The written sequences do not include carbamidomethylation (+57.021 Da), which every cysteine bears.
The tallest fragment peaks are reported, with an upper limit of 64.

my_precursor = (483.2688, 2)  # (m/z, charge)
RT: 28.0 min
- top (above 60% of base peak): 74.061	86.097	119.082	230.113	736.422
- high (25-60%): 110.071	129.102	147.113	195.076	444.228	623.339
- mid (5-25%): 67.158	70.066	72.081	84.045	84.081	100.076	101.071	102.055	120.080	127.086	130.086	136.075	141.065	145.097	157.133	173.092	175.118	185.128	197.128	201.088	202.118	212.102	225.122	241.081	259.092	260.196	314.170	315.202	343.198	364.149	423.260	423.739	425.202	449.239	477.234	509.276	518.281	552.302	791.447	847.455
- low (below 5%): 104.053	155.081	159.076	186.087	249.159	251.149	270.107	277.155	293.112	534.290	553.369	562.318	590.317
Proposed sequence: TQLAEYLK (0.99)
Precursor error: +0.1 ppm
Backbone bonds with an ion: 6 of 7
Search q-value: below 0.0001
Protein's organism: Nezara viridula
Peak annotations:
ion	m/z
a1+	74.061
E-H2O immonium	84.045
K-NH3 immonium	84.081
L/I immonium	86.097
Q immonium	101.071
E immonium	102.055
y1-H2O+	129.102
y1-NH3+	130.086
Y immonium	136.075
y1+	147.113
int(LA-CO)	157.133
int(AE-CO)	173.092
int(LA)	185.128
int(AE)	201.088
a2+	202.118
b2-H2O+	212.102
b2+	230.113
int(YL-CO)	249.159
y2+	260.196
int(YL)	277.155
int(EY)	293.112
int(LAE)	314.170
a3+	315.202
b3+	343.198
int(AEY)	364.149
y3+	423.260
y7-H2O++	423.739
int(LAEY)	477.234
y4-H2O+	534.290
y4+	552.302
y5+	623.339
y6+	736.422
y7-NH3+	847.455

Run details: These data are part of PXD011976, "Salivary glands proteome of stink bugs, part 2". Sample source (organism): Nezara viridula. Conditions of this sample: material: salivary glands; sex and stage: mature female; extract: soluble protein extract, trypsin digest. The protease here was trypsin. Run on Q Exactive Plus.